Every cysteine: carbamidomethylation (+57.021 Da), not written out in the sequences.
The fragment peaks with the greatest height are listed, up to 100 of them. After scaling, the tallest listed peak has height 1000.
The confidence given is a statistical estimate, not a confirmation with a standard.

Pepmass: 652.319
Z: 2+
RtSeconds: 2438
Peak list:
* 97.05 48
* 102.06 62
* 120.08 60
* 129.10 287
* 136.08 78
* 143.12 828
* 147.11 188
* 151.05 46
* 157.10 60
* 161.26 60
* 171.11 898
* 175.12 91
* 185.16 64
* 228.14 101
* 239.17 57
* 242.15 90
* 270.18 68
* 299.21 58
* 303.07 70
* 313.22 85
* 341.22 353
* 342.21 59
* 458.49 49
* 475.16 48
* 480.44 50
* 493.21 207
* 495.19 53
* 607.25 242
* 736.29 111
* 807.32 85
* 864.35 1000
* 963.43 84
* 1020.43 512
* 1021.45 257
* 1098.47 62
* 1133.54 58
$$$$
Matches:
* AVIGVGAENCADK 0.99
Mods: only the fixed ones | Molecular formula: C53H90N16O20S | Monoisotopic mass: 1302.6238 Da | Matched intensity: 80% | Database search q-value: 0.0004 | Observed mass: 1302.623 Da | Order not fixed by the main ion series: A1-V2, C10-D12
Ion assignments: 102.06 (immonium E), 129.10 (y1-H2O), 143.12 (a2), 147.11 (y1), 157.10 (GV internal), 171.11 (b2), 228.14 (VGA internal), 270.18 (VIG internal), 313.22 (a4), 341.22 (b4), 475.16 (AENC internal), 493.21 (y4), 607.25 (y5), 736.29 (y6), 807.32 (y7), 864.35 (y8), 963.43 (y9), 1020.43 (y10)

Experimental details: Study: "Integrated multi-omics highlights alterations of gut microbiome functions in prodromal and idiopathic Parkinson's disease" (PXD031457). Sample conditions: organism: human gut metagenome; material: feces. Enzyme: trypsin. Which instrument? Q Exactive HF.